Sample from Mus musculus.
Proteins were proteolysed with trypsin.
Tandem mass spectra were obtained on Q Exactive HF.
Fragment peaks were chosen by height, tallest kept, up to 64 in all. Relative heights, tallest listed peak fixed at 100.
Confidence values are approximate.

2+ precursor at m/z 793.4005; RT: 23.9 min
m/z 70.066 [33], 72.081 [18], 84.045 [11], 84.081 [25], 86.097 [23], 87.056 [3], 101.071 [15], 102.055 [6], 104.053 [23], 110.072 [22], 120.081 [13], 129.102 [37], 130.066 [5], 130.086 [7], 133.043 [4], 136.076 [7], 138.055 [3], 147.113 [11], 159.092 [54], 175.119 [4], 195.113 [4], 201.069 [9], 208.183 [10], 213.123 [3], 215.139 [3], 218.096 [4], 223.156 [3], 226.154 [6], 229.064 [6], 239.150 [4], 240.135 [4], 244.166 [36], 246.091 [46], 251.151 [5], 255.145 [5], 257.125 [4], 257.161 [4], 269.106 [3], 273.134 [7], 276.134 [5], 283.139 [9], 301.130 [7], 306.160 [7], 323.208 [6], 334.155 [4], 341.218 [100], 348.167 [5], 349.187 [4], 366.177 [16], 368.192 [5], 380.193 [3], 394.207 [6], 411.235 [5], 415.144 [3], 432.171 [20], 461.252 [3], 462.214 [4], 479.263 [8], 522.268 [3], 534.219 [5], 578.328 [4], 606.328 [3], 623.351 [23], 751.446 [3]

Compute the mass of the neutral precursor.
1584.786 Da, the result of (m/z minus 1.00728) times 2.

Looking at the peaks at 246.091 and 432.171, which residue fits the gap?
They sit 186.080 apart, and that matches tryptophan (W) (residue mass 186.079).

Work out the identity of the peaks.
147.113 is y1 +K | 244.166 is y2 +P | 341.218 is y3 +P | 623.351 is y6 +PGQ | 751.446 is y7 +K | 246.091 is b2 +MN | 432.171 is b3 +W | 129.102 is y1-H2O | 130.086 is y1-NH3 | 226.154 is y2-H2O | 323.208 is y3-H2O | 606.328 is y6-NH3 | 229.064 is b2-NH3 | 415.144 is b3-NH3 | 218.096 is a2 | 195.113 is internal PP | 257.125 is internal QQ | 257.161 is internal QK | 273.134 is internal NW-CO | 276.134 is internal FQ | 283.139 is internal PGQ | 301.130 is internal NW | 306.160 is internal WF-CO | 334.155 is internal WF | 380.193 is internal PGQP | 411.235 is internal QKPG | 462.214 is internal WFQ | 70.066 is imm. P | 84.045 is imm. Q-NH3 | 84.081 is imm. K-NH3 | 87.056 is imm. N | 101.071 is imm. Q | 104.053 is imm. M | 120.081 is imm. F | 159.092 is imm. W

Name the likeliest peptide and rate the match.
MNWFQQKPGQPPK
Assignment confidence: almost certain
Runners-up: none

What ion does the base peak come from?
You are looking at y3 at m/z 341.218, which corresponds to the last 3 residues (PPK), charge 1+.

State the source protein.
Ig kappa chain V-III region PC 2880/PC 1229 (P01654), residues 37 to 49 (not unique: other genes encoding it, 8).

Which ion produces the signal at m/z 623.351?
For m/z 623.351, the assignment is y6: the last 6 residues (PGQPPK), charge 1+.